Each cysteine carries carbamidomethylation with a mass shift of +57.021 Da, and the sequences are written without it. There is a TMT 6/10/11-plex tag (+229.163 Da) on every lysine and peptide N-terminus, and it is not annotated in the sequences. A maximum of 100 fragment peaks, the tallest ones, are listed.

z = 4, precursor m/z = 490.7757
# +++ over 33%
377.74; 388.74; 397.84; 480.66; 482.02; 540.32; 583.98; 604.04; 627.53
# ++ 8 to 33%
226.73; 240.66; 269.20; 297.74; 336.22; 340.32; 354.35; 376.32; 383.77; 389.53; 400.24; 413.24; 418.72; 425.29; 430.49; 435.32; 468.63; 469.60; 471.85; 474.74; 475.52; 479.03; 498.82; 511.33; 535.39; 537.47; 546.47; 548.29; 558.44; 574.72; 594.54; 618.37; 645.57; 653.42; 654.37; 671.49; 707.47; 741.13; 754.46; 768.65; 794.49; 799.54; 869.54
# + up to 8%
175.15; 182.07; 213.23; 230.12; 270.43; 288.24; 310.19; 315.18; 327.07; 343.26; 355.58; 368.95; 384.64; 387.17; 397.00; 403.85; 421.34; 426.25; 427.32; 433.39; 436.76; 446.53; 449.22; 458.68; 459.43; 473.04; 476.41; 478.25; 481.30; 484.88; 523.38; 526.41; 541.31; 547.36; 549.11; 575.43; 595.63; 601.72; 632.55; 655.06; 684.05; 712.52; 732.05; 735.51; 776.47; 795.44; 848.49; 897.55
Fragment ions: y1+ +R (175.15) | y2+ +I (288.24) | y3+ +H (425.29) | y4+ +D (540.32) | y5+ +L (653.42) | y6+ +T (754.46) | y6++ (377.74) | y7+ +D (869.54) | y7++ (435.32) | y9++ +SI (535.39) | y10++ +P (583.98) | y11++ +S (627.53) | y12++ +L (684.05) | y13++ +G (712.52) | y13+++ (475.52) | y14++ +G (741.13) | b1+ +L (343.26) | b3+ +HG (537.47) | b3++ (269.20) | b4+ +G (594.54) | b4++ (297.74) | b5+ +L (707.47) | b5++ (354.35) | b6+ +S (794.49) | b6++ (397.84) | b9++ +PSI (546.47) | b10++ +D (604.04) | b11++ +T (654.37) | b13++ +LD (768.65) | b11-H2O++ (645.57) | y3+ isotope (426.25) | y4+ isotope (541.31) | b4+ isotope (595.63) | b6+ isotope (795.44)
Peptide matches:
  LHGGLSPSIDTLDHIR (0.99)
Modifications: only the fixed ones; Monoisotopic mass: 1959.0741 Da; Precursor error: -0.2 ppm; Neutral mass: 1959.074 Da; Specificity: one end was not made by the enzyme; Residues the ladder does not order: S8-I9

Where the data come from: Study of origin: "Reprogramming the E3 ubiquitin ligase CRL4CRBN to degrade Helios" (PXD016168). Sample species: Homo sapiens. Conditions of this sample: run type: fraction series; strain: Jurkat; material: cells; health: T-cell acute lymphoblastic leukemia cell line; time: 4 hours; tmt channels: vehicle (DMSO) x3, ALV1 1 µM, ALV2 1 µM; fraction: 15. Enzyme: trypsin. How were the spectra acquired? On Orbitrap Fusion Lumos, using CID. Fragments were measured at unit resolution, so match them within 0.5 m/z.